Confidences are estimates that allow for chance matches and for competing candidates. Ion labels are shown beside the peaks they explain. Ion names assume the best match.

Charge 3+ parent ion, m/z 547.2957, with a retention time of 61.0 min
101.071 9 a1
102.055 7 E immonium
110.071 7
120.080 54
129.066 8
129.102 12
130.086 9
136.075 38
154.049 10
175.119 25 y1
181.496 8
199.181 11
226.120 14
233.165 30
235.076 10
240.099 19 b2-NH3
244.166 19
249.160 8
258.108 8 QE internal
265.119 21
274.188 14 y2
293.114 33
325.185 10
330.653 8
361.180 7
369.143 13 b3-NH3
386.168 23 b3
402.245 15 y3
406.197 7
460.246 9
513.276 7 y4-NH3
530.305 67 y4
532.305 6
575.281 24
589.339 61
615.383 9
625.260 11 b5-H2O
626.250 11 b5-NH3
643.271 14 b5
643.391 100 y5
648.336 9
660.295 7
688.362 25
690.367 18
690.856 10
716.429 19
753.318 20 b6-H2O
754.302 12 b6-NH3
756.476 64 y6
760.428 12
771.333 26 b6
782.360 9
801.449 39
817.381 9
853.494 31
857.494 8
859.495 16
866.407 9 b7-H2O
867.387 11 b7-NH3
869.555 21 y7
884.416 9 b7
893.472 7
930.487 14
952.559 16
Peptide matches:
1) QQEQEQLLLQQVR, almost certain
Calculated monoisotopic mass: 1638.8689 Da | Mass error: -2.2 ppm | Explained intensity: 43% | Bond coverage: 9 of 12 | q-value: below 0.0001 | Protein's organism: Toxoplasma gondii | Observed mass: 1638.865 Da | Residues the ladder does not order: Q1-E3, Q4-E5

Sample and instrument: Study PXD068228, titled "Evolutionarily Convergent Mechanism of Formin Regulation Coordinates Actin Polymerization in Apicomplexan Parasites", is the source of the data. Sample from Toxoplasma gondii ME49. Conditions of this sample: strain: ME49; extract: in-gel tryptic digest. Digestion was done with trypsin. The spectra were recorded on Orbitrap Eclipse.